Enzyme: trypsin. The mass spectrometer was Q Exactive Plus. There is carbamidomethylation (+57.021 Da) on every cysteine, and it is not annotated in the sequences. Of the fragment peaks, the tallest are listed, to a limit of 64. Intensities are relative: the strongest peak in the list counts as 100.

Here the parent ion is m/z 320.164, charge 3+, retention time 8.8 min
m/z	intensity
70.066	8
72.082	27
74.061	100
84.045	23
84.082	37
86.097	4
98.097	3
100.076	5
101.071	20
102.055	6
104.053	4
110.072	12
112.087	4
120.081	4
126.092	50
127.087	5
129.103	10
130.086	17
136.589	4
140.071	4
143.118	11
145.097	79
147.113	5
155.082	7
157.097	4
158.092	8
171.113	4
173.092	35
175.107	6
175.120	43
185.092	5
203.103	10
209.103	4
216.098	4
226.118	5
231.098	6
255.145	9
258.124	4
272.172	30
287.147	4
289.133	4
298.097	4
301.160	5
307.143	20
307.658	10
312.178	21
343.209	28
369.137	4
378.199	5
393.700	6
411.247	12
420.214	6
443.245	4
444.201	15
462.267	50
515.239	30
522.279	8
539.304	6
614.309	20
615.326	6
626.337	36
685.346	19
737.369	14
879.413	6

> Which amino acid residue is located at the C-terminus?
Lysine, symbol K.

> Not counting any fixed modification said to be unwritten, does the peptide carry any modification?
No, none.

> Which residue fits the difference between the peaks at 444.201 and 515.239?
The gap amounts to 71.038; the matching residue is alanine (A) at residue mass 71.037.

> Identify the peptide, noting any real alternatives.
TATAVAHCK
P(correct): 99%

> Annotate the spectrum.
y1^2 74.061
a2 145.097
imm K-NH3 84.082
b2 173.092
y4 515.239
imm V 72.082
y2 307.143
y5 614.309
y6 685.346
y1-NH3 130.086
y3 444.201
imm H 110.072
int AV-CO 143.118
y5^2 307.658
y1-H2O 129.103
b2-H2O 155.082
y7^2 393.700
y8-H2O^2 420.214
y1 147.113
int AH 209.103
int AHC 369.137
y2-H2O 289.133
y4^2 258.124
int AV 171.113
int HC 298.097

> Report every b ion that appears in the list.
b2.